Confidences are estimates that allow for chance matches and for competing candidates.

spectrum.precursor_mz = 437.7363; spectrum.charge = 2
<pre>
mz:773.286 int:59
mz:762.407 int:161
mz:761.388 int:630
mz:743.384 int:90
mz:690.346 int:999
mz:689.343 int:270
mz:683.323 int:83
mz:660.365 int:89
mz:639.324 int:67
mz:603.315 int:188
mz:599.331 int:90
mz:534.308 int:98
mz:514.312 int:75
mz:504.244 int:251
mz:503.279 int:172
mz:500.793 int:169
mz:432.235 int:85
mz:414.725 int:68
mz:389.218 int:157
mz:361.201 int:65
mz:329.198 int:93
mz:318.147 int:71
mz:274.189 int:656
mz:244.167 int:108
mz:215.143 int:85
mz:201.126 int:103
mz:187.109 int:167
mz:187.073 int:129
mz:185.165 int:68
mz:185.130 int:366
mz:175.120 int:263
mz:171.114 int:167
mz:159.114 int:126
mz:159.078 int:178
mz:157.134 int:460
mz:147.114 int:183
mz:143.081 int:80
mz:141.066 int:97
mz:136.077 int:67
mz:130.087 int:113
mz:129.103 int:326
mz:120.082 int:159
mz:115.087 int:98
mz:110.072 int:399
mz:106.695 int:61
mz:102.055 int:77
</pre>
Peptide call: LASVDDVR
Conf.: very high
Formula: C36H63N11O14
Theoretical neutral mass: 873.4556 Da
Error: +2.8 ppm
Share of listed intensity explained: 54%
Backbone bonds with an ion: 7 of 7
Stretches of unproven order: none
Identified fragments:
- 175.120: y1
- 274.189: y2
- 389.218: y3
- 504.244: y4
- 603.315: y5
- 690.346: y6
- 761.388: y7
- 185.130: b2
- 157.134: a2
- 244.167: a3
- 141.066: AS-H2O internal
- 159.078: AS internal
- 159.114: SV-CO internal
- 187.109: SV internal

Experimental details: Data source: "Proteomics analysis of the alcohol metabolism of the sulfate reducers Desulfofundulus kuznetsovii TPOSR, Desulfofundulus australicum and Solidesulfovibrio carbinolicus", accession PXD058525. Sample conditions: material: cells; genotype: wild type; treatment: electron donor: methanol; dose: 20 mM; medium: sulfate basal medium with cobalt and vitamin B12; time: mid-exponential phase. Digestion was done with trypsin. Recorded with HCD fragmentation (instrument: Orbitrap Exploris 480).